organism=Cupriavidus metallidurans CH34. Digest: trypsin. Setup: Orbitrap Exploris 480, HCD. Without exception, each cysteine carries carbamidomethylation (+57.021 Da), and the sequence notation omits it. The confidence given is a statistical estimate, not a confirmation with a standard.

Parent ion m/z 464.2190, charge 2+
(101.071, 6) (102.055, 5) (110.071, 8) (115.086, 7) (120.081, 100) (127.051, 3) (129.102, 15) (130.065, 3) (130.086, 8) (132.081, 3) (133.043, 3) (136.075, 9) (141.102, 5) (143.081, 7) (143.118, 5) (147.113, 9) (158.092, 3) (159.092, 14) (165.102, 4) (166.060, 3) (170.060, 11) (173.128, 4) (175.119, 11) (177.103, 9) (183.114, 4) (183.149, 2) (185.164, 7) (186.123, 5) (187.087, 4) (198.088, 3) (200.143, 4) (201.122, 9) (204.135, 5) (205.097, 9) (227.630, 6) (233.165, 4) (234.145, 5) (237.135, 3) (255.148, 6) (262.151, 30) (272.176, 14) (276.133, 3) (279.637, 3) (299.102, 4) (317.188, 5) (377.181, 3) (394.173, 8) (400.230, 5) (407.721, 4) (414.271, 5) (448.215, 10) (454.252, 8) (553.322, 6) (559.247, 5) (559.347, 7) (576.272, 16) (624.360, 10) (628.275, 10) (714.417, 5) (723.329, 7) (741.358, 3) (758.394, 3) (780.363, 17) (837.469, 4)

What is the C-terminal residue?
The residue is arginine (R).

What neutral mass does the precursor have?
Neutral mass: 926.423 Da; formula: (m/z − 1.00728) × 2.

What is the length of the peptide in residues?
It has 8 residues.

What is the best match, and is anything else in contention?
* FGFQADSR (confidence 99%)

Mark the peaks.
ion	m/z
y1	175.12
y2	262.15
y3	377.18
y4	448.22
y5	576.27
y7	780.36
b2	205.10
y1-17	158.09
y5-17	559.25
y5-18(2+)	279.64
b2-18	187.09
a2	177.10
internal FQ	276.13
imm(Q)	101.07
imm(F)	120.08